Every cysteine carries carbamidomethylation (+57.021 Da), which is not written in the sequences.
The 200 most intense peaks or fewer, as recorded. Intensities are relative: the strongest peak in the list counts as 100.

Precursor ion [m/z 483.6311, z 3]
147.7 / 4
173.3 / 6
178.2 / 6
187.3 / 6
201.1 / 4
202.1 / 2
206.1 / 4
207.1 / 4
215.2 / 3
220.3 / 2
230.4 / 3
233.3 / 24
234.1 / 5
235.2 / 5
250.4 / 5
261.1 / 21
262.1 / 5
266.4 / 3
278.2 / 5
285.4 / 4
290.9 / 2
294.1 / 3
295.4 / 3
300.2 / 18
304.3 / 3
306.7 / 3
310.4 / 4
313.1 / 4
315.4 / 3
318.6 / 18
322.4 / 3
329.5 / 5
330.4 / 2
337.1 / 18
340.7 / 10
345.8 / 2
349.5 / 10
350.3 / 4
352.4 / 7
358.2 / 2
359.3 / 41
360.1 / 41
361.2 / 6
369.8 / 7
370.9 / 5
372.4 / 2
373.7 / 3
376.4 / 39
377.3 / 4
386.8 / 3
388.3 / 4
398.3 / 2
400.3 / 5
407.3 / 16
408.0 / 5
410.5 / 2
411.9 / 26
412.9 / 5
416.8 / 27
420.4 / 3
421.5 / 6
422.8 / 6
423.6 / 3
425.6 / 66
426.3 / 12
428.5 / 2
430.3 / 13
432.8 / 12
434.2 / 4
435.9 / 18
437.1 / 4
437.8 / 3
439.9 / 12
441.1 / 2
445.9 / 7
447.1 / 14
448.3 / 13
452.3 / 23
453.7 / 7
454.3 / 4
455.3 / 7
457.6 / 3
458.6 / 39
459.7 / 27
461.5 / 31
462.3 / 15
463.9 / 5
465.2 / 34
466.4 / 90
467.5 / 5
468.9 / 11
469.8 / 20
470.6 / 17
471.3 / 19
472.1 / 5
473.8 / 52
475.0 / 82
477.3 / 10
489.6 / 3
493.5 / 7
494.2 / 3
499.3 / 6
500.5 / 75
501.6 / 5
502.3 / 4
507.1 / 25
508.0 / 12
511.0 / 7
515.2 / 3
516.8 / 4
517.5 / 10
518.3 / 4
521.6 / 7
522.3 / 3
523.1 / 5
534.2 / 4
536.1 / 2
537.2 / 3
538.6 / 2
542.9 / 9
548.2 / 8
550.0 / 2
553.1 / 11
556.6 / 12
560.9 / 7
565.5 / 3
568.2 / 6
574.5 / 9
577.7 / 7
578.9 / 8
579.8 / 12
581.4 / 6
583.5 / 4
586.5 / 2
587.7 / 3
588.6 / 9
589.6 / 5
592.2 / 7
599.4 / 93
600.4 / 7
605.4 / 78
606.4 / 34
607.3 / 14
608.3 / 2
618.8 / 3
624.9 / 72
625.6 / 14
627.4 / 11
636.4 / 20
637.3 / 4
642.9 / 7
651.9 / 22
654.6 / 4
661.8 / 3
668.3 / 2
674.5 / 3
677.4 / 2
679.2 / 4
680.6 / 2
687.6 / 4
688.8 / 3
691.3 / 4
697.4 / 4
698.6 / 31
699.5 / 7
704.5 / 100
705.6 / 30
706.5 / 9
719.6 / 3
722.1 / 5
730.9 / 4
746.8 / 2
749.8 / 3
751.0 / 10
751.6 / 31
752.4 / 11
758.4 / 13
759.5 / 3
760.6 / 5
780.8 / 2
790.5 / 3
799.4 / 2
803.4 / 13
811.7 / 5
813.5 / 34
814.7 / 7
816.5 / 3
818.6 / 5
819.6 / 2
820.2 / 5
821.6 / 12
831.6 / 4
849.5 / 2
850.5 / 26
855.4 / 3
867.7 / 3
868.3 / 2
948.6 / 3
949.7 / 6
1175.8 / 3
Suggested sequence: K(+6.02)TVTSLDVVYALK(+6.02)
Estimated probability: 99%
Modified residues: a heavy SILAC label on K1 and a heavy SILAC label on K13; Calculated monoisotopic mass: 1447.8689 Da; Precursor mass error: +1.8 ppm; Explained intensity: 24%; From protein: Histone H4 (HHF1, P02309); Protein positions: 80-92; Species: Saccharomyces cerevisiae; Order not fixed by the main ion series: K1-L6, L12-K13
Peak identities: y2 at 266.4, y3 at 337.1, b7²⁺ at 376.4, y7²⁺ at 407.3, b8-H2O²⁺ at 416.8, b9-H2O²⁺ at 466.4, y4 at 500.5, y4 13C at 501.6, y5 at 599.4, y5 13C at 600.4, b6 at 636.4, b6 13C at 637.3, y6 at 698.6, y6 13C at 699.5, b7 at 751.6, b7 13C at 752.4, y7 at 813.5, y7 13C at 814.7, b8 at 850.5, b9 at 949.7

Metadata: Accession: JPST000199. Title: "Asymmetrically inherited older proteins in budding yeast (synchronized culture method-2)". Taxon: Saccharomyces cerevisiae. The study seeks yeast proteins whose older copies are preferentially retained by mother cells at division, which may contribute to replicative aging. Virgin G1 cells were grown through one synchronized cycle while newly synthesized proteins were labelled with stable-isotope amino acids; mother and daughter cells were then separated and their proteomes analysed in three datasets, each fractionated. Virgin G1 cells cell-surface biotinylated, one synchronized cycle with stable-isotope amino acid labelling of new proteins; mothers and daughters separated; proteins fractionated (24 fractions) and analysed by LC-MS/MS on LTQ Orbitrap. The sample: run type: fraction series; material: daughter cells; time: one synchronized cell cycle from virgin G1 cells; fraction: 21. Enzyme: trypsin. Instrument = LTQ Orbitrap. Fragment tolerance: 0.5 m/z.